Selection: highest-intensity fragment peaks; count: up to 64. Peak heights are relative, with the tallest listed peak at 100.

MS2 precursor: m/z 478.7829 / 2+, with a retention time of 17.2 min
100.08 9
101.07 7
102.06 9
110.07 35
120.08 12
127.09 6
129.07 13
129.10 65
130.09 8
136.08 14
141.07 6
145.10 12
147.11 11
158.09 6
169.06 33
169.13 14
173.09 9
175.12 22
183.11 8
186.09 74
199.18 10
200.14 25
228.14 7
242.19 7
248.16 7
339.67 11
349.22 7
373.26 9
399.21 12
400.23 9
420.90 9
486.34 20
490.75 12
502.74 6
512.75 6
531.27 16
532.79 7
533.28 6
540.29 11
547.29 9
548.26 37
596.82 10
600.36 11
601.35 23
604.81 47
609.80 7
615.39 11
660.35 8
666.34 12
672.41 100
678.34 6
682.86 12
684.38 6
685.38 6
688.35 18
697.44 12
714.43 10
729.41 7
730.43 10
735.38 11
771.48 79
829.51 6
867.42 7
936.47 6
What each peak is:
175.12,y1 +R
373.26,y3 +VV
486.34,y4 +I
615.39,y5 +E
672.41,y6 +G
771.48,y7 +V
186.09,b2 +GQ
169.06,b2-NH3
158.09,a2
101.07,imm(Q)
102.06,imm(E)
Candidate: GQVGEIVVR (0.99)
Theoretical neutral mass: 955.5451 Da
Matched intensity: 36%
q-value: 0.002
Protein: Long-chain acyl-CoA synthetase (SAMN02745219_00613, A0A1M6CA25)
Location: 352-360
Specificity: one end was not made by the enzyme
Stretches of unproven order: G1-Q2

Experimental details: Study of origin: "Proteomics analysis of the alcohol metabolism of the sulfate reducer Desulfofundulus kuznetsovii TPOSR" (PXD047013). Organism: Desulfofundulus sp. TPOSR. Sample conditions: strain: TPOSR (DSM 110707); genome: GCF_011393055.1; material: cells; time: mid-exponential phase. Protein cleavage by trypsin. Acquisition: HCD on Orbitrap Exploris 480.